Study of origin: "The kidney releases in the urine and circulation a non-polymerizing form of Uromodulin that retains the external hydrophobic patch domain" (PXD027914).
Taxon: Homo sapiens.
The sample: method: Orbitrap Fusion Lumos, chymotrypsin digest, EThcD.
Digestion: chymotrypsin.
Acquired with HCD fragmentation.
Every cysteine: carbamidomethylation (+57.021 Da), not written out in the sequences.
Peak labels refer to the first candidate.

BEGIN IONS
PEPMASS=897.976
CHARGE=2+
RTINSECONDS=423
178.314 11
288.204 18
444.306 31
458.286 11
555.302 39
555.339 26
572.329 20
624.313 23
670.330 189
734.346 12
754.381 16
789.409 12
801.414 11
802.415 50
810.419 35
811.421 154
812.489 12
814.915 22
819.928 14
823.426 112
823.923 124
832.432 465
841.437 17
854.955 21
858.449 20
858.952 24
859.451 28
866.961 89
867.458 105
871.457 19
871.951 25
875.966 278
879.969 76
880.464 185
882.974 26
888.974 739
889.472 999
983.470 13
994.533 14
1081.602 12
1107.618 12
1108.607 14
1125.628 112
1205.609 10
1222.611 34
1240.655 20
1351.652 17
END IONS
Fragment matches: 288.204 y2; 444.306 y3; 555.302 b5; 555.339 y4-H2O; 670.330 b6; 754.381 b13++; 811.421 y14-NH3++; 812.489 y6-H2O; 819.928 y14++; 823.426 b14-H2O++; 823.923 b14-NH3++; 832.432 b14++; 888.974 parent-H2O++; 889.472 parent-NH3++; 1107.618 y9-H2O; 1108.607 y9-NH3; 1125.628 y9; 1222.611 b11; 1240.655 y10; 1351.652 b12
What it could be:
- RVQGNDHSATRERRL (99%)
Molecular formula: C71H123N31O24
Monoisotopic mass: 1793.9357 Da
Bond coverage: 7 of 14
Protein's organism: Homo sapiens
Measured neutral mass: 1793.937 Da